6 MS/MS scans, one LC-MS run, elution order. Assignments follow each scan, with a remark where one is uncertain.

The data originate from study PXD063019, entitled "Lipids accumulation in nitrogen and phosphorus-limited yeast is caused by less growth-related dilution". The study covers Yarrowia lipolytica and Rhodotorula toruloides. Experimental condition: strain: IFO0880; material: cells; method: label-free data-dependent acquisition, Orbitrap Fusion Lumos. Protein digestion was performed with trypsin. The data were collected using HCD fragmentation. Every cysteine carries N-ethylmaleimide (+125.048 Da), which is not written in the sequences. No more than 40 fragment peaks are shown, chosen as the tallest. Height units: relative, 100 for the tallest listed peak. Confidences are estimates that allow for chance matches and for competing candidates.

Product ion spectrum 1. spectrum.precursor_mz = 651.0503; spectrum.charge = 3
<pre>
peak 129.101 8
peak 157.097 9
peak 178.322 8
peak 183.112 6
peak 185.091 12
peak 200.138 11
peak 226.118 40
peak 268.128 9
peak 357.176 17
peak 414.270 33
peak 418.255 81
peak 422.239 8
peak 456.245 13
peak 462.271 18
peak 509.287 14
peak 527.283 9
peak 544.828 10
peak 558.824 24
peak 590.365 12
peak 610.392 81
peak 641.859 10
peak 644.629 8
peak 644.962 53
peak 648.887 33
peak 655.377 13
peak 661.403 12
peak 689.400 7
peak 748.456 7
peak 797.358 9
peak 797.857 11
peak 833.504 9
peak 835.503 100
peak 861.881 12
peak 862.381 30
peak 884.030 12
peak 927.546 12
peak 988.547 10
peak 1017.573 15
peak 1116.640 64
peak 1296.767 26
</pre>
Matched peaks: [(414.270, "y4"), (610.392, "y6 +PV"), (835.503, "y8 +PQ"), (418.255, "y8++"), (1296.767, "y13"), (648.887, "y13++"), (748.456, "y15++ +AK"), (833.504, "y17++ +AV"), (884.030, "y18++ +T"), (927.546, "y19++ +S"), (185.091, "b2 +PS"), (357.176, "b4 +TA"), (456.245, "b5 +V"), (527.283, "b6 +A"), (655.377, "b7 +K"), (1017.573, "b11"), (509.287, "b11++"), (1116.640, "b12 +V"), (558.824, "b12++"), (129.101, "y1-H2O"), (200.138, "y2-H2O"), (268.128, "b3-H2O"), (157.097, "a2"), (226.118, "int PQ"), (422.239, "int VPQP"), (462.271, "int PPPAV")]
Peptide: PSTAVAKPPPAVPQPVPVAK
Posterior probability: 99%
Elemental formula: C91H151N23O24
Calculated monoisotopic mass: 1950.1302 Da
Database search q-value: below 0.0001
Neutral mass: 1950.129 Da

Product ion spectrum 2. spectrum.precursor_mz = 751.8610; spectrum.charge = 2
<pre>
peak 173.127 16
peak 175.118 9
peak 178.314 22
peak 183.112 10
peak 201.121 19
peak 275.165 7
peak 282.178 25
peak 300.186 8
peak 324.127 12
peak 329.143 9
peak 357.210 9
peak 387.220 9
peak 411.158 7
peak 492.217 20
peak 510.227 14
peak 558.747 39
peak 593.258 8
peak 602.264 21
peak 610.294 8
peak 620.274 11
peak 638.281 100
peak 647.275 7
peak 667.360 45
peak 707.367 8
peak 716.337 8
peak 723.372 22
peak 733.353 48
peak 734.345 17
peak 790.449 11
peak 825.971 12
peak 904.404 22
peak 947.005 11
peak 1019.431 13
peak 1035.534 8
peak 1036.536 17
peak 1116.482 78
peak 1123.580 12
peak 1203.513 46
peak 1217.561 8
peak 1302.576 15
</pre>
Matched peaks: [(647.275, "y6"), (904.404, "y9 +GSL"), (1019.431, "y10 +D"), (510.227, "y10++"), (1116.482, "y11 +P"), (558.747, "y11++"), (1203.513, "y12 +S"), (602.264, "y12++"), (1302.576, "y13 +V"), (201.121, "b2 +VT"), (300.186, "b3 +V"), (387.220, "b4 +S"), (593.258, "y12-H2O++"), (183.112, "b2-H2O"), (282.178, "b3-H2O"), (173.127, "a2")]
Peptide: VTVSPDGSLCASGGK
Posterior probability: 90%
Elemental formula: C62H103N17O24S
Calculated monoisotopic mass: 1501.7083 Da
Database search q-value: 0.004
Neutral mass: 1501.707 Da

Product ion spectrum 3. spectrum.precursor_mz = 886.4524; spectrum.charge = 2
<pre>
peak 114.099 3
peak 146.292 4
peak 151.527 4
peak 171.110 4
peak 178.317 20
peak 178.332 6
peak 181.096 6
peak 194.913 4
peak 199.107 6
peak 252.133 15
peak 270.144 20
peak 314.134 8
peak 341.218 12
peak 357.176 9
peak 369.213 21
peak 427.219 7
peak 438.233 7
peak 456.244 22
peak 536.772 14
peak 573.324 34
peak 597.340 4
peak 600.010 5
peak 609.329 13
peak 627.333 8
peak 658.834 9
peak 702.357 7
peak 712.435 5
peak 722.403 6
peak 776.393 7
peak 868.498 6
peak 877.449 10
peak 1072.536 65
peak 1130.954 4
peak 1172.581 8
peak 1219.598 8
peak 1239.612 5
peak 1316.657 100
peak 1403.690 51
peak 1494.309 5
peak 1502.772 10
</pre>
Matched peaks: [(776.393, "y8"), (1072.536, "y12"), (536.772, "y12++"), (1219.598, "y13 +F"), (1316.657, "y14 +P"), (658.834, "y14++"), (1403.690, "y15 +S"), (1502.772, "y16 +V"), (199.107, "b2 +PT"), (270.144, "b3 +A"), (369.213, "b4 +V"), (456.244, "b5 +S"), (181.096, "b2-H2O"), (252.133, "b3-H2O"), (438.233, "b5-H2O"), (171.110, "a2"), (341.218, "a4"), (877.449, "p-H2O++"), (357.176, "int GGEI")]
Peptide: PTAVSPFPGAATGSGGEIR
Posterior probability: 90%
Elemental formula: C77H122N22O26
Calculated monoisotopic mass: 1770.8901 Da
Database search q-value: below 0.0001
Neutral mass: 1770.890 Da

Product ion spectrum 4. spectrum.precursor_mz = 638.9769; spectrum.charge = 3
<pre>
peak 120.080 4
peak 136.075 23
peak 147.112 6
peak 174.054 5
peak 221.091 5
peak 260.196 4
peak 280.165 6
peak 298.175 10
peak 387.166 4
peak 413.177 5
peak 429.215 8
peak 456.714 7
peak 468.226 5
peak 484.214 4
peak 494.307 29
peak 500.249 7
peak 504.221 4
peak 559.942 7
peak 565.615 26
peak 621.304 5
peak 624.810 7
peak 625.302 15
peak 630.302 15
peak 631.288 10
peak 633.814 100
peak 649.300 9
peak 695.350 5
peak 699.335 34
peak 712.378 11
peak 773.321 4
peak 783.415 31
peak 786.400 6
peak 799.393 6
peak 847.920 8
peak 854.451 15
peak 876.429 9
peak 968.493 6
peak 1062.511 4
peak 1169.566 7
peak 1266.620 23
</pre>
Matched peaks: [(147.112, "y1 +K"), (260.196, "y2 +I"), (494.307, "y4 +PH"), (712.378, "y5 +W(+31.99)"), (783.415, "y6 +A"), (854.451, "y7 +A"), (968.493, "y8 +N"), (1169.566, "y11 +GGS"), (1266.620, "y12 +P"), (633.814, "y12++"), (699.335, "y13++ +M"), (799.393, "y15++ +SL"), (847.920, "y16++ +P"), (565.615, "y16+++"), (876.429, "y17++ +G"), (221.091, "b2 +YG"), (649.300, "b6"), (695.350, "y5-NH3"), (624.810, "y12-H2O++"), (625.302, "y12-NH3++"), (387.166, "b4-H2O"), (500.249, "b5-H2O"), (631.288, "b6-H2O"), (621.304, "a6"), (280.165, "int PSL-H2O"), (298.175, "int PSL"), (413.177, "int PGGSN"), (429.215, "int PSLM"), (484.214, "int PGGSNA"), (136.075, "Y immonium")]
Peptide: YGPSLMPGGSNAAW(+31.99)PHIK
Posterior probability: 90%
Elemental formula: C86H127N23O25S
Calculated monoisotopic mass: 1913.9094 Da
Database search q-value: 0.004
Neutral mass: 1913.909 Da

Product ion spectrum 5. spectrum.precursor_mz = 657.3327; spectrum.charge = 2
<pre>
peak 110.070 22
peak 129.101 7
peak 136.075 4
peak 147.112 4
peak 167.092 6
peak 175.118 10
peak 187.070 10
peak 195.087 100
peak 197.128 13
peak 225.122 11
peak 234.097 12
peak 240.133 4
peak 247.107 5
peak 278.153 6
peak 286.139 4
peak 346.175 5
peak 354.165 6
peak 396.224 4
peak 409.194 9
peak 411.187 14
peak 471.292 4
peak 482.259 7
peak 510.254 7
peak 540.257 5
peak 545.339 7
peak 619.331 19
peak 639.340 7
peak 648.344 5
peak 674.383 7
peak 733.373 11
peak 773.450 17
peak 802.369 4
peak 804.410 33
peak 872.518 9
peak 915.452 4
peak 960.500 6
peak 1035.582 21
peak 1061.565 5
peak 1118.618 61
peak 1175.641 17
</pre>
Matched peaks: [(147.112, "y1 +K"), (278.153, "y2 +M"), (409.194, "y3 +M"), (619.331, "y5 +PI"), (733.373, "y6 +N"), (804.410, "y7 +A"), (960.500, "y9 +GV"), (225.122, "b2 +E(-18.01)L"), (354.165, "b3 +E"), (411.187, "b4 +G"), (510.254, "b5 +V"), (129.101, "y1-H2O"), (197.128, "a2"), (482.259, "a5"), (286.139, "int EGV"), (396.224, "int ANPI")]
Peptide: E(-18.01)LEGVANPIMMK
Posterior probability: 50%
Alternatives: ELE(-18.01)GVANPIMMK (40%)
The site of the modification is ambiguous.
Neutral mass: 1312.651 Da

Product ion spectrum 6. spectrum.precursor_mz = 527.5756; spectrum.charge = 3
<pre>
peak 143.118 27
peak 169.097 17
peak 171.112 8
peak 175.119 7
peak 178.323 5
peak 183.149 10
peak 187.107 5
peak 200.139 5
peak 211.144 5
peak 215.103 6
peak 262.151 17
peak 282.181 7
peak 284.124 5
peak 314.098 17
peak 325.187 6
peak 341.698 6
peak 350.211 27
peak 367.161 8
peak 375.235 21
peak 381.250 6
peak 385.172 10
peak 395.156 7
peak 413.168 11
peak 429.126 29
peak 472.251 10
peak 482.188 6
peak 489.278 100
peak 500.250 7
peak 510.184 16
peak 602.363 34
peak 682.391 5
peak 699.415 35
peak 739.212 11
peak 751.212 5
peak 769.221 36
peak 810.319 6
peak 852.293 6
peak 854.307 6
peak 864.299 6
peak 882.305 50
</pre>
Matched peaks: [(175.119, "y1 +R"), (262.151, "y2 +S"), (375.235, "y3 +I"), (489.278, "y4 +N"), (602.363, "y5 +L"), (699.415, "y6 +P"), (350.211, "y6++"), (171.112, "b2 +GI"), (769.221, "b7"), (882.305, "b8 +L"), (472.251, "y4-NH3"), (682.391, "y6-NH3"), (341.698, "y6-NH3++"), (751.212, "b7-H2O"), (864.299, "b8-H2O"), (143.118, "a2"), (854.307, "a8"), (183.149, "int LP-CO"), (187.107, "int VD-CO"), (211.144, "int LP"), (215.103, "int VD"), (325.187, "int PLN")]
Peptide: GIVDSEDLPLNISR with an iron(III) ion in place of three protons (+52.911 Da); the site is not settled
Posterior probability: 90%
Neutral mass: 1579.705 Da